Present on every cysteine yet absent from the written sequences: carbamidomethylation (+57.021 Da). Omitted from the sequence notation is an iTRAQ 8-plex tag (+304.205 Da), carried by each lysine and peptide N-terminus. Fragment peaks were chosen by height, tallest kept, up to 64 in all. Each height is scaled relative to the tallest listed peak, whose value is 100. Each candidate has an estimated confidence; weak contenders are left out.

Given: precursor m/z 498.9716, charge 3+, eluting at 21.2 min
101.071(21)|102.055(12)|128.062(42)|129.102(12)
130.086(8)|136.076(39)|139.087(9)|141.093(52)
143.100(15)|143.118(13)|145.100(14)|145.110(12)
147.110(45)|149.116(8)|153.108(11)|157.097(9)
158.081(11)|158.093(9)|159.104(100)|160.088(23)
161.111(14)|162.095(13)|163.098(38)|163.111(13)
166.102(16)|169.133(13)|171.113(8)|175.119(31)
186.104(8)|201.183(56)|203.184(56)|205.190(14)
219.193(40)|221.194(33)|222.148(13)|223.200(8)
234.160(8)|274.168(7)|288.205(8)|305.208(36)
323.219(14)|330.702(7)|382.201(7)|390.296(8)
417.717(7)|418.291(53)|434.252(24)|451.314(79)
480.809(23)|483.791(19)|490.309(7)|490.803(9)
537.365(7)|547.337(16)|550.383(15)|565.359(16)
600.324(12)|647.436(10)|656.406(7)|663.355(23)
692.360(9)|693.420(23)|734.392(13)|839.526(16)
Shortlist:
1) EIAQAAGVK [fairly confident, 90%]
PTMs: only the fixed ones; Elemental formula: C52[13C]14H115N17[15N]2O19; Monoisotopic mass: 1493.9027 Da; Mass error: -6.5 ppm; Explained intensity: 13%; Bond coverage: 4 of 8; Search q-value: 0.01
Explained peaks:
101.071(21) = immonium Q|102.055(12) = immonium E|128.062(42) = ?|129.102(12) = ?
130.086(8) = ?|136.076(39) = ?|139.087(9) = ?|141.093(52) = ?
143.100(15) = ?|143.118(13) = ?|145.100(14) = ?|145.110(12) = ?
147.110(45) = ?|149.116(8) = ?|153.108(11) = ?|157.097(9) = ?
158.081(11) = ?|158.093(9) = ?|159.104(100) = ?|160.088(23) = ?
161.111(14) = ?|162.095(13) = ?|163.098(38) = ?|163.111(13) = ?
166.102(16) = ?|169.133(13) = ?|171.113(8) = ?|175.119(31) = ?
186.104(8) = ?|201.183(56) = ?|203.184(56) = ?|205.190(14) = ?
219.193(40) = ?|221.194(33) = ?|222.148(13) = ?|223.200(8) = ?
234.160(8) = ?|274.168(7) = ?|288.205(8) = ?|305.208(36) = ?
323.219(14) = ?|330.702(7) = ?|382.201(7) = ?|390.296(8) = ?
417.717(7) = ?|418.291(53) = ?|434.252(24) = b1|451.314(79) = y1
480.809(23) = ?|483.791(19) = ?|490.309(7) = ?|490.803(9) = ?
537.365(7) = ?|547.337(16) = b2|550.383(15) = y2|565.359(16) = ?
600.324(12) = ?|647.436(10) = ?|656.406(7) = ?|663.355(23) = ?
692.360(9) = ?|693.420(23) = ?|734.392(13) = ?|839.526(16) = ?

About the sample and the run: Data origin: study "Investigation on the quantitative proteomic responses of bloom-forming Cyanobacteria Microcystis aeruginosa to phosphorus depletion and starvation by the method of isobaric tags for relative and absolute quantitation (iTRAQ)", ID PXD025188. Material from Microcystis aeruginosa was analysed. Protease: trypsin. The peptide ions were fragmented by HCD; the mass spectrometer was Q Exactive HF.